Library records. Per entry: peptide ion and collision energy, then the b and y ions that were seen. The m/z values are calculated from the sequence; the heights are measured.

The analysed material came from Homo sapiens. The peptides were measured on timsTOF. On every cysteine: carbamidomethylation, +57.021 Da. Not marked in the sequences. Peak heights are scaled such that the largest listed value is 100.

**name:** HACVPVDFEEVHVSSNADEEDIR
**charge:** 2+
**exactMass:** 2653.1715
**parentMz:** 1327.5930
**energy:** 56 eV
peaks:
(288.203, 100%) [y2]
(369.134, 78%) [b3]
(468.202, 61%) [b4]
(532.273, 57%) [y4]
(661.315, 81%) [y5]
(776.342, 24%) [y6]
(779.350, 79%) [b7]
(1055.462, 8%) [b9]

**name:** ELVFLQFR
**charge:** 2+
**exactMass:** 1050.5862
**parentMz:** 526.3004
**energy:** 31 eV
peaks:
(322.187, 96%) [y2]
(450.246, 62%) [y3]
(563.330, 48%) [y4]
(710.398, 100%) [y5]
(809.467, 72%) [y6]
(922.551, 54%) [y7]

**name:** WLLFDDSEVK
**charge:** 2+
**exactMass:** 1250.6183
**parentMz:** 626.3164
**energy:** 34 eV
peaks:
(246.181, 32%) [y2]
(300.171, 46%) [b2]
(413.255, 34%) [b3]
(462.256, 26%) [y4]
(577.283, 33%) [y5]
(692.310, 51%) [y6]
(839.378, 100%) [y7]
(952.462, 37%) [y8]
(1065.546, 13%) [y9]

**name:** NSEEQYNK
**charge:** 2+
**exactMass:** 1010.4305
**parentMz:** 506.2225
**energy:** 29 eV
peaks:
(424.219, 83%) [y3]
(552.278, 24%) [y4]
(588.226, 36%) [b5]
(681.320, 68%) [y5]
(751.289, 49%) [b6]
(810.363, 100%) [y6]
(897.395, 47%) [y7]

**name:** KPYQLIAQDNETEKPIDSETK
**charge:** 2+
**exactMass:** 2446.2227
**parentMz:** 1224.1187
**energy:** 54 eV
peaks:
(226.155, 100%) [b2]
(464.235, 91%) [y4]
(579.262, 38%) [y5]
(630.361, 26%) [b5]
(743.445, 69%) [b6]
(789.399, 68%) [y7]
(917.494, 47%) [y8]
(942.541, 26%) [b8]
(1057.568, 47%) [b9]
(1390.670, 10%) [y12]

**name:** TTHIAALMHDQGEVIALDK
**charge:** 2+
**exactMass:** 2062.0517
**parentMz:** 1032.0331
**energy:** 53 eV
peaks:
(340.162, 57%) [b3]
(446.261, 43%) [y4]
(453.246, 100%) [b4]
(595.320, 84%) [b6]
(708.404, 46%) [b7]
(839.444, 55%) [b8]

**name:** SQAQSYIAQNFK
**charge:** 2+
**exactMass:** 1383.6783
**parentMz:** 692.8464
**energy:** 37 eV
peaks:
(287.135, 24%) [b3]
(294.181, 34%) [y2]
(408.224, 43%) [y3]
(536.283, 44%) [y4]
(607.320, 100%) [y5]
(778.373, 55%) [b7]
(849.410, 43%) [b8]
(883.467, 35%) [y7]
(970.499, 6%) [y8]
(1098.558, 32%) [y9]

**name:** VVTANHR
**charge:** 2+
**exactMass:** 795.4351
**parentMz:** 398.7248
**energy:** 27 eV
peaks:
(312.178, 18%) [y2]
(426.221, 23%) [y3]
(497.258, 15%) [y4]
(598.306, 100%) [y5]
(697.374, 38%) [y6]

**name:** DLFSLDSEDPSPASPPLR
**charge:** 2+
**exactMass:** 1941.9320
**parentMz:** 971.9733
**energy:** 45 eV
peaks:
(376.187, 28%) [b3]
(463.219, 41%) [b4]
(482.309, 100%) [y4]
(569.341, 49%) [y5]
(576.303, 25%) [b5]
(691.330, 75%) [b6]
(737.430, 27%) [y7]
(824.462, 45%) [y8]
(907.404, 46%) [b8]
(921.515, 50%) [y9]
(1022.431, 18%) [b9]
(1036.542, 25%) [y10]
(1165.585, 32%) [y11]
(1206.516, 52%) [b11]
(1252.617, 26%) [y12]
(1367.644, 16%) [y13]
(1480.728, 19%) [y14]

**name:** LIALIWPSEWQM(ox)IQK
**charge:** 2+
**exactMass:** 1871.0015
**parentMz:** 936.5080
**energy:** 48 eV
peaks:
(227.175, 96%) [b2]
(298.213, 68%) [b3]
(411.297, 77%) [b4]
(524.381, 57%) [b5]
(849.429, 44%) [y6]
(894.545, 100%) [b8]
(1065.503, 72%) [y8]
(1162.556, 55%) [y9]
(1348.635, 28%) [y10]

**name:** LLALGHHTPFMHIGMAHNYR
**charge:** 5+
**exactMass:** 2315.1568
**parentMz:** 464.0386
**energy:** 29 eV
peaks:
(330.664, 100%) [y5++]
(338.182, 74%) [y2]
(424.695, 71%) [y7++]
(452.225, 62%) [y3]
(549.767, 51%) [y9++]
(615.287, 98%) [y10++]
(660.321, 55%) [y5]
(791.362, 18%) [y6]
(848.383, 27%) [y7]
(961.467, 55%) [y8]
(1098.526, 16%) [y9]

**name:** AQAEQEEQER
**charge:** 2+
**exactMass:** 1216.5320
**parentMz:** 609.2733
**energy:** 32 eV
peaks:
(271.140, 37%) [b3]
(400.183, 28%) [b4]
(432.220, 48%) [y3]
(528.241, 25%) [b5]
(561.263, 45%) [y4]
(690.305, 55%) [y5]
(818.364, 84%) [y6]
(947.406, 40%) [y7]
(1018.444, 100%) [y8]

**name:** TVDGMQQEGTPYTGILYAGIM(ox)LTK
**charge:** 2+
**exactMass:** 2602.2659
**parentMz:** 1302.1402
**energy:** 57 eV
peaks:
(508.280, 100%) [y4]
(678.385, 48%) [y6]
(749.423, 48%) [y7]
(760.329, 10%) [b7]
(889.372, 47%) [b8]
(912.486, 20%) [y8]
(1047.441, 78%) [b10]